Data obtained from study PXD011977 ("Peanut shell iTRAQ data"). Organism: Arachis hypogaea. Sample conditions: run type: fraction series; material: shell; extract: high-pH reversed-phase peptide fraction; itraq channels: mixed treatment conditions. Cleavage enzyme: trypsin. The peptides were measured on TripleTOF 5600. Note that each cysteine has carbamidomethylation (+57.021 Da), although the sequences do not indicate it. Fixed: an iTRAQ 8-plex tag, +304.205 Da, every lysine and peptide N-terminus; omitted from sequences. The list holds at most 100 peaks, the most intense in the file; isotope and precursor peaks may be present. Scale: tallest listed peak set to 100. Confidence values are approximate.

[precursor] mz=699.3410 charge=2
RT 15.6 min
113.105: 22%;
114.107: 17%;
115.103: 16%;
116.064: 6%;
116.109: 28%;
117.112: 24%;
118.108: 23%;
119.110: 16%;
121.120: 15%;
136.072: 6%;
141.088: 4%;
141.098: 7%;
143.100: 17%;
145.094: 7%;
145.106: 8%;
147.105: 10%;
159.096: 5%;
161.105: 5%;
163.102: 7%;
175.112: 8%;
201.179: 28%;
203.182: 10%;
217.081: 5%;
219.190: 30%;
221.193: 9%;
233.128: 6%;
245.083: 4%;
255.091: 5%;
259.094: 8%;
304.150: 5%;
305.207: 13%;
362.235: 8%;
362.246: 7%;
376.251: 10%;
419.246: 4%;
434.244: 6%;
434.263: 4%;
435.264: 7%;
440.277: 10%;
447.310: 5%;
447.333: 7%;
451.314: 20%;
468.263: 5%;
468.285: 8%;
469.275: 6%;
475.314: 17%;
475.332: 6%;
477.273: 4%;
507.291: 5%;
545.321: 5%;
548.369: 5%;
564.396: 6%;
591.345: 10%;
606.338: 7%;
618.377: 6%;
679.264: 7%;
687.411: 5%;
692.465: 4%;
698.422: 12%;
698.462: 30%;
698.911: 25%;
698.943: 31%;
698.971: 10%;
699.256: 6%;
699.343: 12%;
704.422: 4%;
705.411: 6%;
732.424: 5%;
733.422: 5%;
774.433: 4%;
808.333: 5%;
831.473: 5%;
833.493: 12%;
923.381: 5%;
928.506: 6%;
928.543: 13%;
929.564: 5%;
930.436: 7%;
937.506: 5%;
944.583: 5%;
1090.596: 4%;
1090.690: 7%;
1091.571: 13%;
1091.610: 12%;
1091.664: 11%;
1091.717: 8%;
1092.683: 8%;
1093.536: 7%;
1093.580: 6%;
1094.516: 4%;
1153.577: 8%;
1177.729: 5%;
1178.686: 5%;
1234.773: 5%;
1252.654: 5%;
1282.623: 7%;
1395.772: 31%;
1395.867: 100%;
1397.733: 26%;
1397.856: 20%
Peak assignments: 923.381: y8; 362.235: b1; 475.314: b2; 687.411: b4; 774.433: b5; 937.506: b6; 1153.577: b8; 1282.623: b9; 447.333: a2; 699.343: precursor++; 113.105: tag reporter; 114.107: tag reporter; 115.103: tag reporter; 116.109: tag reporter; 117.112: tag reporter; 118.108: tag reporter; 119.110: tag reporter; 121.120: tag reporter
Shortlist: {"GIPN[+0.9840]SYTDEP": 0.60}
Neutral mass: 1396.667 Da